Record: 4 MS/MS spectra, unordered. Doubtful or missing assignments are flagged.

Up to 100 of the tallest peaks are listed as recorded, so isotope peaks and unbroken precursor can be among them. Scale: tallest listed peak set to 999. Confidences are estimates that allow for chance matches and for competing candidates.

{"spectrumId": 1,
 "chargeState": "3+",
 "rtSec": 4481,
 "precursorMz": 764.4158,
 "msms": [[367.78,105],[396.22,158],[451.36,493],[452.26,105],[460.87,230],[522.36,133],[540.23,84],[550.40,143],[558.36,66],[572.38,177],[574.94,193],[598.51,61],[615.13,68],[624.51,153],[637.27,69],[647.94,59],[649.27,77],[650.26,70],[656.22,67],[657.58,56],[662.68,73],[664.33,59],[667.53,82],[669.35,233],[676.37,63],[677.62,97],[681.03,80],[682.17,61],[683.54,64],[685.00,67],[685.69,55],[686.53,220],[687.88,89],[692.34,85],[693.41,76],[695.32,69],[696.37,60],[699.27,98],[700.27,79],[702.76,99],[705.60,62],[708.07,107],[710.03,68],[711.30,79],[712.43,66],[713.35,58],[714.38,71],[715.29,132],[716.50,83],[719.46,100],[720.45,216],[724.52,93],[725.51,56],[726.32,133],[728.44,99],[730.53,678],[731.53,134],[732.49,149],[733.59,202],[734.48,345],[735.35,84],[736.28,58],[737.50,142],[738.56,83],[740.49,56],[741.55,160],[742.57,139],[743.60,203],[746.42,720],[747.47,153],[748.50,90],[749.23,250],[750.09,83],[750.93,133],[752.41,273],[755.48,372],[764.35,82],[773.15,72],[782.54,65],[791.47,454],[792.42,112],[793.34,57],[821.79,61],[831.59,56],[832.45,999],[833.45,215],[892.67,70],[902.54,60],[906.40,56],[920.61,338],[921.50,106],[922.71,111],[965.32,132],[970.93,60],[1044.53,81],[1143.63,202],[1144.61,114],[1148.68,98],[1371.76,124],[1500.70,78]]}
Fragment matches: 451.36 y1 | 522.36 y2 | 637.27 y3 | 734.48 y4 | 791.47 y5 | 396.22 y5++ | 920.61 y6 | 460.87 y6++ | 1148.68 y8 | 574.94 y8++ | 624.51 y9++ | 730.53 y11++ | 733.59 b4 | 832.45 b5 | 1044.53 b7 | 1143.63 b8 | 572.38 b8++ | 1371.76 b10 | 686.53 b10++ | 1500.70 b11 | 750.93 b11++ | 902.54 y6-H2O | 677.62 b10-H2O++ | 452.26 y1 iso1 | 735.35 y4 iso1 | 792.42 y5 iso1 | 833.45 b5 iso1 | 921.50 y6 iso1 | 1144.61 b8 iso1
ID: [TMTpro]-VDVDVPDVN[Deamidated]IEGPDAK[TMTpro]
Reliability: 0.95
Next best: none found
Formula: C88[13C]14H165N19[15N]4O35 | Error: +2.9 ppm | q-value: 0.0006 | Organism: Homo sapiens

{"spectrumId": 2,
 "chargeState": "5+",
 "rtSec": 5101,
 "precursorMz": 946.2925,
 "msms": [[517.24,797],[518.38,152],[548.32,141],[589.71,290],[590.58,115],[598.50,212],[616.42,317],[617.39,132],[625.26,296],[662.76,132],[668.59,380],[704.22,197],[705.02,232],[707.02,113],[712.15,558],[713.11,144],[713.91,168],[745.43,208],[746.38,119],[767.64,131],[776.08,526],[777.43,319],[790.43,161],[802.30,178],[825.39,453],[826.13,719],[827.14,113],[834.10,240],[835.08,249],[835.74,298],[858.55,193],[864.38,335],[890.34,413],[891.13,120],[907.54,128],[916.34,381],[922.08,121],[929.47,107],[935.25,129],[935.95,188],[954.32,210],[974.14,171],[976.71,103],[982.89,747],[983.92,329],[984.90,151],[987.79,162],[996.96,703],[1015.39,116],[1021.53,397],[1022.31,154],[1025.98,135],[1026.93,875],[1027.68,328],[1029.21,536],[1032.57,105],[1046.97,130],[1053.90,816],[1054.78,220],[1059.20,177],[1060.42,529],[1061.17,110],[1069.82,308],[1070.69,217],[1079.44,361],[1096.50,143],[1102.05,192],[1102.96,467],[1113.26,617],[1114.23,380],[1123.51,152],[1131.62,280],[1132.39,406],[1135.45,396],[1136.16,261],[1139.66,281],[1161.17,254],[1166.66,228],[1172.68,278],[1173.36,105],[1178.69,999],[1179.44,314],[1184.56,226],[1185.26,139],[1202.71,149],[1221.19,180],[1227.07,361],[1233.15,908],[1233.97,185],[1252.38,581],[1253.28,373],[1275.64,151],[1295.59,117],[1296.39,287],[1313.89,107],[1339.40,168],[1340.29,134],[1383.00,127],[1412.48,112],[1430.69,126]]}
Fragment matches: 517.24 y4 | 616.42 y5 | 745.43 y6 | 668.59 y9++ | 712.15 y10++ | 1113.26 y18++ | 1227.07 y20++ | 1021.53 y25+++ | 1135.45 y28+++ | 548.32 b2 | 790.43 b4 | 1032.57 b6 | 777.43 b10++ | 834.10 b11++ | 1202.71 b17++ | 1252.38 b18++ | 1339.40 b20++ | 1383.00 b21++ | 598.50 b7++ or y5-H2O | 864.38 y21+++ or b19+++ | 1069.82 b15++ or y17++ | 1295.59 y21++ or b19++ | 518.38 y4 iso1 | 617.39 y5 iso1 | 746.38 y6 iso1
ID: K[TMTpro]DIENQYETQITQIEHEVSSSGQEVQSSAK[TMTpro]EVTQLR
Reliability: 0.98
Next best: none found
Formula: C188[13C]14H330N52[15N]4O73 | Error: +1.7 ppm | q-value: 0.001 | Organism: Homo sapiens

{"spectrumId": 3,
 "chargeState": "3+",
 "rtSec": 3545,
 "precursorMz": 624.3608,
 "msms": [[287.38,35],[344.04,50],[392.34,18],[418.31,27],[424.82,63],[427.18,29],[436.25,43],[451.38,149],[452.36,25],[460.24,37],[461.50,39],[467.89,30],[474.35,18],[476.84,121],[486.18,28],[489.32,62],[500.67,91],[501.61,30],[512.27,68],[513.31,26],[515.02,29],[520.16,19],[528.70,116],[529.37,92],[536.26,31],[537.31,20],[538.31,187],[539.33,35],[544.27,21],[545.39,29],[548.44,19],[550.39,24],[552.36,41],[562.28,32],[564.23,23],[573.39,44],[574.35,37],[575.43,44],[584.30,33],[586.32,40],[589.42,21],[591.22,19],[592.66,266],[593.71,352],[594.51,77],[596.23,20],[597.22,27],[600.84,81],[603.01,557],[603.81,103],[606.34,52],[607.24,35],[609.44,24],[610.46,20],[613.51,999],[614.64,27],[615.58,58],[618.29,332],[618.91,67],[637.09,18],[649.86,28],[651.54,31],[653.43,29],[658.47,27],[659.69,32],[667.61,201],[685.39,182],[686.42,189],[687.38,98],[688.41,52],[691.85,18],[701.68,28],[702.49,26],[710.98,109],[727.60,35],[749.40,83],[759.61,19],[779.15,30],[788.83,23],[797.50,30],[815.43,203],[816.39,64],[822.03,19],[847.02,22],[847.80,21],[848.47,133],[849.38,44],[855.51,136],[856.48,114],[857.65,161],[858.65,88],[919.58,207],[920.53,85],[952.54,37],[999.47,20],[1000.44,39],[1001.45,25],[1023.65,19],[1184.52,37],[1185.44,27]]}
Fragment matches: -
ID: none found

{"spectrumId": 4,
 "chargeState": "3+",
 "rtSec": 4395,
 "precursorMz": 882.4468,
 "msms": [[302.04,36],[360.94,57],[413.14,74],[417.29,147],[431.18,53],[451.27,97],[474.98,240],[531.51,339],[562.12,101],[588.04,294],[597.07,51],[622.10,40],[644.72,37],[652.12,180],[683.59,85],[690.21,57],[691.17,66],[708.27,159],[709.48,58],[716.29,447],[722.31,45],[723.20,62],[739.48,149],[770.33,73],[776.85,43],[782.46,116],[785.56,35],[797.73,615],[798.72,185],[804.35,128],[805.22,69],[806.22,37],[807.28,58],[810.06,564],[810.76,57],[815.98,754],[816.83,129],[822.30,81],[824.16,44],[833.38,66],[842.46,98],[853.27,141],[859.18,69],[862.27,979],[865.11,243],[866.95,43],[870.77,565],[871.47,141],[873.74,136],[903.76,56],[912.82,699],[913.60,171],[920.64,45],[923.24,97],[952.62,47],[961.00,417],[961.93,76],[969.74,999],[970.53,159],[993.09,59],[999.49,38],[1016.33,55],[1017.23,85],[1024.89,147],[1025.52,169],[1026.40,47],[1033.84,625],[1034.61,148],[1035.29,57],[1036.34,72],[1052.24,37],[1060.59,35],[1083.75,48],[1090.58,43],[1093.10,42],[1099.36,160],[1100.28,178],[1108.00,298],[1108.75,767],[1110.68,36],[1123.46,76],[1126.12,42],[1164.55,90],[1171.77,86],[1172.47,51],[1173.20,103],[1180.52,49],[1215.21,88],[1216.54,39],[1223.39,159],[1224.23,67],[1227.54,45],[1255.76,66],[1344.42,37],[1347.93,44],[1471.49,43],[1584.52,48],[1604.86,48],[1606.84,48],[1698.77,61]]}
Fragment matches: 360.94 y3++ | 417.29 y4++ | 474.98 y5++ | 531.51 y6++ | 588.04 y7++ | 652.12 y8++ | 716.29 y9++ | 797.73 y10++ | 862.27 y11++ | 912.82 y12++ | 969.74 y13++ | 1033.84 y14++ | 1108.00 y15++ | 739.48 y15+++ | 782.46 y16+++ | 1223.39 y17++ | 815.98 y17+++ | 302.04 b3 | 431.18 b4 | 708.27 b6 | 822.30 b7 | 923.24 b8 | 1052.24 b9 | 1471.49 b12 | 1584.52 b13 | 1099.36 y15-H2O++ | 413.14 b4-H2O | 562.12 b5-H2O | 690.21 b6-H2O | 691.17 b6-NH3 | 804.35 b7-H2O
ID: AETEC[Methylthio]QNTEYQQLLDIK[TMTpro]IR
Reliability: 0.99
Next best: none found
Formula: C106[13C]7H186N28[15N]2O38S2 | Error: +0.9 ppm | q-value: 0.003 | Organism: Homo sapiens

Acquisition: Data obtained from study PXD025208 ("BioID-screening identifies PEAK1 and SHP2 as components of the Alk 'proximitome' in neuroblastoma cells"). The sample is from Homo sapiens. Recorded for this sample: strain: neuroblastoma cell line expressing inducible ALK-BirA*; material: cells; extract: streptavidin pull-down of biotinylated proteins. The digestion used trypsin. Spectra from Orbitrap Fusion Lumos, fragmentation method CID. MS2 resolution: low (0.5 m/z tolerance).